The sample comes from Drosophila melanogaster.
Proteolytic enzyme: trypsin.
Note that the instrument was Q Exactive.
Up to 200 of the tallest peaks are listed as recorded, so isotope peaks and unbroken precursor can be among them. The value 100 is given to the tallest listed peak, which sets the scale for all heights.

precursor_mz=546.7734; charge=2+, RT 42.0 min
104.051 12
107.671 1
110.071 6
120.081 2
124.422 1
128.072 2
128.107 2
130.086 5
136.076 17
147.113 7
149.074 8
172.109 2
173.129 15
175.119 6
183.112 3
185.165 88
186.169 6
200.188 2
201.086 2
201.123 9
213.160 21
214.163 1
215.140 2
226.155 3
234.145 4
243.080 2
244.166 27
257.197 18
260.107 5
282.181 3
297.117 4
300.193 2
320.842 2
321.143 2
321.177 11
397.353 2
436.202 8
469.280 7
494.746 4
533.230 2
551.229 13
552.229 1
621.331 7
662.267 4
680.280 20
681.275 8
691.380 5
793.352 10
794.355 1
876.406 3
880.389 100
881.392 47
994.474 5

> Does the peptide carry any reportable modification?
No.

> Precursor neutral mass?
1091.532 Da, from (m/z − 1.00728) × 2.

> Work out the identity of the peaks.
| m/z | ion |
|---|---|
| 147.113 | y1+ +K |
| 234.145 | y2+ +S |
| 321.177 | y3+ +S |
| 436.202 | y4+ +D |
| 551.229 | y5+ +D |
| 680.280 | y6+ +E |
| 793.352 | y7+ +L |
| 880.389 | y8+ +S |
| 213.160 | b2+ +VI |
| 300.193 | b3+ +S |
| 130.086 | y1-NH3+ |
| 662.267 | y6-H2O+ |
| 282.181 | b3-H2O+ |
| 185.165 | a2+ |
| 173.129 | int(IS-CO) |
| 183.112 | int(IS-H2O) |
| 201.123 | int(IS) |
| 186.169 | a2+ M+1 |
| 214.163 | b2+ M+1 |
| 552.229 | y5+ M+1 |
| 794.355 | y7+ M+1 |
| 881.392 | y8+ M+1 |

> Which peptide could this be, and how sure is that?
VISLEDDSSK
Certainty: 0.99

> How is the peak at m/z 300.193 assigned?
The peak at m/z 300.193 is b3+: the first 3 residues (VIS), charge 1+.

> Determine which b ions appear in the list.
b2 and b3.

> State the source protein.
ATP synthase subunit beta (ATPsynbetaL, Q8T4C4), residues 299 to 308.